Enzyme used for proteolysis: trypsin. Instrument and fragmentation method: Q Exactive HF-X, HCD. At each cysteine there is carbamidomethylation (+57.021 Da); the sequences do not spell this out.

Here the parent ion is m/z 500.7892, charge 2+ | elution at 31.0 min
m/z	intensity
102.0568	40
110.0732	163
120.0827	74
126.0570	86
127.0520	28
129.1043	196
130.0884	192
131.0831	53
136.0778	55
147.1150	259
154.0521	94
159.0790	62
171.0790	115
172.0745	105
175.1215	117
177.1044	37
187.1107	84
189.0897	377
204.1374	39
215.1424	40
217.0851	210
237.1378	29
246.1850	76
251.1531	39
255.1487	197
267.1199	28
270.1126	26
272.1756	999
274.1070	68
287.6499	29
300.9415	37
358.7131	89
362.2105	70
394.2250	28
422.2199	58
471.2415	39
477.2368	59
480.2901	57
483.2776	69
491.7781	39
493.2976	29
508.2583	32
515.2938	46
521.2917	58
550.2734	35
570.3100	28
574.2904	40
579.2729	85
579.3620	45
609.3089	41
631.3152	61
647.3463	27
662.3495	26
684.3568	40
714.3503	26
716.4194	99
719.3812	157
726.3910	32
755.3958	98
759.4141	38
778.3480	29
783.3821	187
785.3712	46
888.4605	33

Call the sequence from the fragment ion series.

Neutral mass 999.564 Da (precursor m/z 500.7892, 2+).

From a start of water plus a proton (19.018), the y ions read from the C-terminal end:
y1 147.1150: +128.0972 = K
y2 246.1850: +99.0700 = V
y4 480.2901: +234.1051 = a gap that could be A + Y, or F + S, or H + P
y5 579.3620: +99.0719 = V
y6 716.4194: +137.0574 = H
Remaining mass between the last y ion and MH+: 284.15 = a gap that could be Q + R

The b ions, taken from the N-terminus, build up from a proton (1.007):
b2 172.0745: +171.0672 = a gap that could be G + N
b4 422.2199: +250.1454 = a gap that could be H + L/I
b5 521.2917: +99.0718 = V
b6 684.3568: +163.0651 = Y
b7 755.3958: +71.0390 = A
End of the b ladder to MH+ - H2O: 227.16 = a gap that could be K + V

From b 172.0745, y 716.4194 and the neutral mass: 113.08 = L/I

These singly charged ions give only part of the sequence: [gap 171.0672]LHVYAVK. Mass does not tell L from I, so L stands for either.

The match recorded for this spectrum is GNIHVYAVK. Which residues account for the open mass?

- GN: calculated 171.064, observed 171.0672
Total: 999.550 Da calculated, 999.564 Da from the precursor.

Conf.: confident, 99%
Assignments: {"imm H": 110.0732, "y1-H2O": 129.1043, "y1-NH3": 130.0884, "imm Y": 136.0778, "y1": 147.1150, "b2": 172.0745, "y2": 246.1850, "y6²⁺": 358.7131, "a4": 394.2250, "b4": 422.2199, "int(HVYA)": 471.2415, "y4": 480.2901, "a5": 493.2976, "b5": 521.2917, "y5": 579.3620, "b6": 684.3568, "y6": 716.4194, "b7": 755.3958}